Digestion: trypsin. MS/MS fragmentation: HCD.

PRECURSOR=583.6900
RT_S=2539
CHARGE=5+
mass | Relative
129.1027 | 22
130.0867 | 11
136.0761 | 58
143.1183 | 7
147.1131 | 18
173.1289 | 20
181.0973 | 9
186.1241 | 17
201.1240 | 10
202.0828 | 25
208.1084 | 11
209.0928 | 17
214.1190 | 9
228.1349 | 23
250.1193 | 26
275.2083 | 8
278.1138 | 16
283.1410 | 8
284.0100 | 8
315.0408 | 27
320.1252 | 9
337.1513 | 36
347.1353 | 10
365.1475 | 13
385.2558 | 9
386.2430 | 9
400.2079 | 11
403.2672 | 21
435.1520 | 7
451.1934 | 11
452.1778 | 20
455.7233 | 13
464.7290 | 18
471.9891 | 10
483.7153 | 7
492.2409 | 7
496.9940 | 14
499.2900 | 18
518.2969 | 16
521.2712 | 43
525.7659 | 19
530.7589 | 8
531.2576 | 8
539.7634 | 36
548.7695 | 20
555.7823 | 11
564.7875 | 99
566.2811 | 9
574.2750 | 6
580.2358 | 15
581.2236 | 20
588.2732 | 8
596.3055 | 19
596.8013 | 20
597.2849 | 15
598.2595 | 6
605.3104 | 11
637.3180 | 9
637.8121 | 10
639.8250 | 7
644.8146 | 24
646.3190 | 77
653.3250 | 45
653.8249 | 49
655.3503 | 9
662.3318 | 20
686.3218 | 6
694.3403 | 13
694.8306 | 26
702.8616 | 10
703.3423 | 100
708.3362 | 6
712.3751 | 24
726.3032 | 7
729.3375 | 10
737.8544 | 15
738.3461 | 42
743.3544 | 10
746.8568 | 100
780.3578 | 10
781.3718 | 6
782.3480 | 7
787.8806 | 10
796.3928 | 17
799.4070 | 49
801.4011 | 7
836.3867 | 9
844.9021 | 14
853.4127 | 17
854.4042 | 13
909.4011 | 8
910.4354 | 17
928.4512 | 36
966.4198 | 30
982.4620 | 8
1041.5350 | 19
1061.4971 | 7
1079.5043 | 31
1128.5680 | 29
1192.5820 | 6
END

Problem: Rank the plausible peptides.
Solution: QPQDEKAEGLINVSNYSLESGHDQKK
Est. probability: 99%

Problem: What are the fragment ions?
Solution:
* 129.1027 = y1-H2O
* 130.0867 = y1-NH3
* 136.0761 = imm. Y
* 147.1131 = y1
* 173.1289 = int SL-CO
* 186.1241 = int NV-CO
* 201.1240 = int SL
* 202.0828 = int SN
* 208.1084 = b2-H2O
* 209.0928 = b2-NH3
* 214.1190 = int NV
* 228.1349 = int IN
* 250.1193 = int NY-CO
* 275.2083 = y2
* 278.1138 = int NY
* 337.1513 = b3-NH3
* 347.1353 = int SNY-H2O
* 365.1475 = int SNY
* 385.2558 = y3-H2O
* 386.2430 = y3-NH3
* 400.2079 = y7^2+
* 403.2672 = y3
* 451.1934 = b4-H2O
* 452.1778 = b4-NH3
* 455.7233 = y8-H2O^2+
* 464.7290 = y8^2+
* 483.7153 = b9-NH3^2+
* 518.2969 = y4
* 521.2712 = y9^2+
* 531.2576 = y14^3+
* 539.7634 = b10-H2O^2+
* 548.7695 = b10^2+
* 555.7823 = y10-H2O^2+
* 564.7875 = y10^2+
* 580.2358 = b5-H2O
* 581.2236 = b5-NH3
* 596.3055 = b11-H2O^2+
* 596.8013 = b11-NH3^2+
* 605.3104 = b11^2+
* 637.3180 = y11-H2O^2+
* 637.8121 = y11-NH3^2+
* 646.3190 = y11^2+
* 653.3250 = b12-H2O^2+
* 653.8249 = b12-NH3^2+
* 655.3503 = y5
* 662.3318 = b12^2+
* 694.3403 = y12-H2O^2+
* 694.8306 = y12-NH3^2+
* 702.8616 = b13-H2O^2+
* 703.3423 = y12^2+
* 708.3362 = b6-H2O
* 712.3751 = y6
* 737.8544 = y13-H2O^2+
* 738.3461 = y13-NH3^2+
* 746.8568 = y13^2+
* 780.3578 = b7-NH3
* 787.8806 = y14-NH3^2+
* 796.3928 = y14^2+
* 799.4070 = y7
* 844.9021 = y15-NH3^2+
* 853.4127 = y15^2+
* 909.4011 = b8-NH3
* 910.4354 = y8-H2O
* 928.4512 = y8
* 966.4198 = b9-NH3
* 1041.5350 = y9
* 1079.5043 = b10-NH3
* 1128.5680 = y10
* 1192.5820 = b11-NH3

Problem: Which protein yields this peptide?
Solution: Connector enhancer of kinase suppressor of ras 1 (CNKSR1, Q969H4), residues 441 to 466.

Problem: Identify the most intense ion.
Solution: Peak m/z 703.3423 -> y12^2+: the last 12 residues (NYSLESGHDQKK), charge 2+.

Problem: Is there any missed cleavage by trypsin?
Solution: 2 missed, following K6 and K25.

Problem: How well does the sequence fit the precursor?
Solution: That is an error of +1.1 ppm, since the calculated m/z is 583.6894.